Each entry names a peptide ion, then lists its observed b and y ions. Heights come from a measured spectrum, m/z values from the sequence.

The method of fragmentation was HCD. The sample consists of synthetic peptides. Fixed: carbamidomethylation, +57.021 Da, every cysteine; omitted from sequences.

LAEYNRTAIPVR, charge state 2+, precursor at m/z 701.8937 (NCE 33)
1228.67 [370] b11
1032.55 [629] b9
919.46 [190] b8
848.43 [90] b7
747.38 [100] b6
656.41 [350] y6
645.35 [120] y11²⁺
609.83 [70] y10²⁺
555.36 [170] y5
545.31 [519] y9²⁺
484.32 [150] y4
463.78 [80] y8²⁺
460.24 [70] b8²⁺
371.24 [649] y3
314.17 [170] b3
185.13 [320] b2
175.12 [999] y1

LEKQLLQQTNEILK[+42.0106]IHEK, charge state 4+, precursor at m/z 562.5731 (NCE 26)
922.57 [250] y7
853.51 [100] b7
809.49 [999] y6
761.91 [629] y12²⁺
725.46 [330] b6
712.07 [280] y17³⁺
701.06 [80] b17³⁺
697.89 [519] y11²⁺
696.40 [639] y5
669.05 [679] y16³⁺
663.36 [719] b11²⁺
633.86 [549] y10²⁺
612.37 [709] b5
583.33 [310] y9²⁺
526.30 [350] y4
508.28 [110] y12³⁺
499.29 [110] b4
491.29 [70] b8²⁺
461.79 [80] y7²⁺
427.26 [220] b7²⁺
413.21 [320] y3
405.25 [210] y6²⁺
371.23 [60] b3
363.23 [150] b6²⁺
348.71 [50] y5²⁺
276.16 [110] y2
243.13 [330] b2
147.11 [210] y1

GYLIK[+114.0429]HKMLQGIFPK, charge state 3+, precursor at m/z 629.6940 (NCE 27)
833.99 [939] y13²⁺
826.46 [340] b6
822.46 [649] b13²⁺
802.48 [559] y7
777.45 [999] y12²⁺
748.92 [300] b12²⁺
720.91 [799] y11²⁺
692.38 [140] b11²⁺
689.40 [779] y6
599.84 [509] y10²⁺
543.30 [270] b8²⁺
531.31 [160] y9²⁺
477.78 [160] b7²⁺
447.26 [240] b4
391.23 [170] y3
334.18 [500] b3
244.17 [699] y2
221.09 [420] b2
147.11 [440] y1

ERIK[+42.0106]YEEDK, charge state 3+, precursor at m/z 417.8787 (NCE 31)
853.39 [40] y6
732.40 [100] b5
683.29 [709] y5
569.34 [679] b4
561.79 [40] y8²⁺
520.22 [639] y4
391.18 [300] y3
286.15 [350] b2
285.17 [40] b4²⁺
262.14 [999] y2
147.11 [749] y1

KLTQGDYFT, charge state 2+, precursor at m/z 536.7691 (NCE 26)
953.47 [739] b8
831.35 [20] y7
806.40 [999] b7
730.30 [20] y6
643.34 [250] b6
477.24 [20] b8²⁺
471.29 [40] b4
430.20 [20] y3
403.71 [30] b7²⁺
343.23 [50] b3
322.17 [10] b6²⁺
267.13 [240] y2
242.19 [50] b2
120.07 [709] y1

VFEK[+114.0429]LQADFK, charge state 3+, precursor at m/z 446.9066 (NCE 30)
1092.57 [20] y8
963.53 [80] y7
731.41 [30] b5
721.39 [330] y6
620.32 [130] y9²⁺
618.32 [60] b4
608.30 [340] y5
546.79 [30] y8²⁺
482.27 [110] y7²⁺
480.25 [480] y4
409.21 [190] y3
376.19 [40] b3
366.21 [20] b5²⁺
309.67 [20] b4²⁺
294.18 [999] y2
247.14 [270] b2
147.11 [310] y1

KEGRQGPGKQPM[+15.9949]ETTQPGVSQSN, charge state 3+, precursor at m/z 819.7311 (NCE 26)
1119.55 [200] b21²⁺
1066.58 [40] b10
1055.52 [180] b20²⁺
1012.00 [629] b19²⁺
962.47 [180] b18²⁺
938.52 [40] b9
933.96 [40] b17²⁺
885.43 [999] b16²⁺
821.40 [90] b15²⁺
720.36 [40] b13²⁺
688.33 [420] y7
656.35 [40] b6
591.27 [40] y6
533.79 [110] b10²⁺
469.76 [40] b9²⁺
435.18 [150] y4
348.15 [60] y3
220.09 [280] y2
133.06 [80] y1

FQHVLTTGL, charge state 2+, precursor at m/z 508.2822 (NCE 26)
884.46 [430] b8
827.44 [230] b7
740.43 [50] y7
726.39 [370] b6
625.35 [420] b5
512.26 [370] b4
504.30 [30] y5
413.19 [190] b3
391.22 [170] y4
290.17 [330] y3
276.13 [30] b2
189.12 [999] y2
132.10 [559] y1

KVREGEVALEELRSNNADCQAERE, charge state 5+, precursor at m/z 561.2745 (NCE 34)
1111.61 [10] b10
1006.01 [80] b18²⁺
982.57 [40] b9
948.50 [20] b17²⁺
912.98 [130] b16²⁺
907.36 [80] y7
869.48 [130] b8
855.96 [200] b15²⁺
798.94 [30] b14²⁺
798.45 [60] b7
792.33 [160] y6
755.42 [50] b13²⁺
699.38 [80] b6
677.37 [30] b12²⁺
671.01 [50] b18³⁺
632.67 [40] b17³⁺
632.30 [310] y5
620.83 [120] b11²⁺
608.99 [260] b16³⁺
570.98 [270] b15³⁺
556.31 [210] b10²⁺
532.96 [30] b14³⁺
504.24 [999] y4
503.95 [40] b13³⁺
491.79 [420] b9²⁺
435.25 [649] b8²⁺
433.20 [450] y3
399.73 [210] b7²⁺
396.67 [120] y6²⁺
384.27 [10] b3
350.19 [70] b6²⁺
316.65 [10] y5²⁺
304.16 [260] y2
252.62 [40] y4²⁺
148.06 [180] y1

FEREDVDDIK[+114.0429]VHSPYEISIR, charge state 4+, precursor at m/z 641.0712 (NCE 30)
1200.64 [50] y10
1137.54 [50] b18²⁺
1119.50 [110] b9
1101.57 [150] y9
1037.48 [120] b16²⁺
1006.41 [649] b8
972.96 [40] b15²⁺
964.51 [270] y8
893.46 [410] y14²⁺
891.38 [270] b7
877.48 [470] y7
842.90 [220] b13²⁺
835.95 [350] y13²⁺
805.40 [160] y19³⁺
799.38 [200] b12²⁺
780.43 [200] y6
778.43 [330] y12²⁺
776.36 [260] b6
762.39 [120] y18³⁺
721.89 [999] y11²⁺
691.99 [40] b16³⁺
681.32 [40] b10²⁺
677.29 [729] b5
629.00 [20] y15³⁺
617.36 [420] y5
600.82 [220] y10²⁺
595.98 [50] y14³⁺
562.26 [100] b4
560.25 [20] b9²⁺
557.63 [70] y13³⁺
551.29 [160] y9²⁺
519.29 [100] y12³⁺
503.71 [210] b8²⁺
488.32 [410] y4
482.76 [110] y8²⁺
481.60 [30] y11³⁺
446.20 [230] b7²⁺
439.24 [360] y7²⁺
433.22 [30] b3
390.72 [20] y6²⁺
388.68 [40] b6²⁺
375.24 [410] y3
339.15 [260] b5²⁺
288.20 [50] y2
277.12 [50] b2
244.66 [30] y4²⁺
175.12 [130] y1

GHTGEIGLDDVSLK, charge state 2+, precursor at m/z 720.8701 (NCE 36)
1246.65 [100] y12
1181.54 [10] b12
1145.60 [100] y11
1094.51 [20] b11
1088.58 [10] y10
995.44 [60] b10
959.54 [70] y9
880.42 [20] b9
846.46 [140] y8
789.44 [30] y7
765.39 [20] b8
676.35 [60] y6
652.30 [40] b7
595.28 [70] b6
561.32 [100] y5
482.20 [120] b5
446.30 [160] y4
383.20 [20] b8²⁺
353.16 [30] b4
347.23 [220] y3
296.14 [220] b3
260.20 [110] y2
195.09 [999] b2
147.11 [190] y1

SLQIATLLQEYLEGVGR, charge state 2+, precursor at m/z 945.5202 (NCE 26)
1448.77 [500] y13
1377.74 [538] y12
1276.69 [346] y11
1163.61 [999] y10
1050.52 [768] y9
922.46 [384] y8
840.52 [192] b8
793.42 [307] y7
727.43 [115] b7
630.36 [230] y6
614.35 [230] b6
517.27 [307] y5
513.30 [192] b5
442.27 [230] b4
388.23 [384] y4
329.18 [577] b3
232.14 [615] y2
201.12 [77] b2

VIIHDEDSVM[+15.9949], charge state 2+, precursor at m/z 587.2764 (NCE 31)
1008.50 [110] b9
961.39 [20] y8
909.43 [220] b8
822.40 [120] b7
707.37 [40] b6
578.33 [50] b5
463.30 [50] b4
455.22 [10] b8²⁺
265.12 [90] y2
213.16 [40] b2
166.05 [999] y1